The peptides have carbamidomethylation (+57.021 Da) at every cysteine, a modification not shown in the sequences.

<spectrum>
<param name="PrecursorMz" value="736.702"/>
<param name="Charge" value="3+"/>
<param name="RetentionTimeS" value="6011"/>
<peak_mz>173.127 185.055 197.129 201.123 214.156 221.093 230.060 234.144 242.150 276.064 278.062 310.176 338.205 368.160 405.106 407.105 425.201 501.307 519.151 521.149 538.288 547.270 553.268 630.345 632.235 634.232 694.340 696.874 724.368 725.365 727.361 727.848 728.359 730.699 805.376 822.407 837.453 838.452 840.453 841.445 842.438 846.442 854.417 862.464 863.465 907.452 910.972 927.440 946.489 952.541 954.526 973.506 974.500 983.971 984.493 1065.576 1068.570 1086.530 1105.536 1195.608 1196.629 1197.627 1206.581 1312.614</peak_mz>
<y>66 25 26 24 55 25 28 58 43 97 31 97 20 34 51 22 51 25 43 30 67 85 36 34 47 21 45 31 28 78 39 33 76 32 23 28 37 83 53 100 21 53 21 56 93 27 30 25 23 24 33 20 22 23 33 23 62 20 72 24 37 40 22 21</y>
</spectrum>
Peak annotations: 547.270 is y5, 725.365 is y12 2+, 1105.536 is y9, 234.144 is y2, 214.156 is a2, 694.340 is y6, 242.150 is b2, 553.268 is y9 2+, 730.699 is precursor-H2O 3+, 822.407 is y7, 927.440 is y15 2+, 983.971 is y16 2+, 805.376 is y7-NH3, 1206.581 is y10, 854.417 is y14-NH3 2+, 1086.530 is b9-NH3, 338.205 is b3-NH3
Interpretation: QLLEQFDKTPWQFPTDSK [confident, 99%]
PTMs: none | Chemical formula: C102H150N24O31 | Theoretical neutral mass: 2207.0899 Da | Share of listed intensity explained: 26% | Backbone bonds with an ion: 9 of 17 | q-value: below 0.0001 | Stretches of unproven order: Q1-L2, E4-F6, D7-K8, P10-W11, P14-D16, S17-K18

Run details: Source organism: Cricetulus griseus. Sample conditions: strain: CHO-K1 (monoclonal antibody producing); material: cells; medium: SFM-II; treatment: 37 °C (no shift). The sample was digested using trypsin. These are HCD spectra acquired on Orbitrap Eclipse.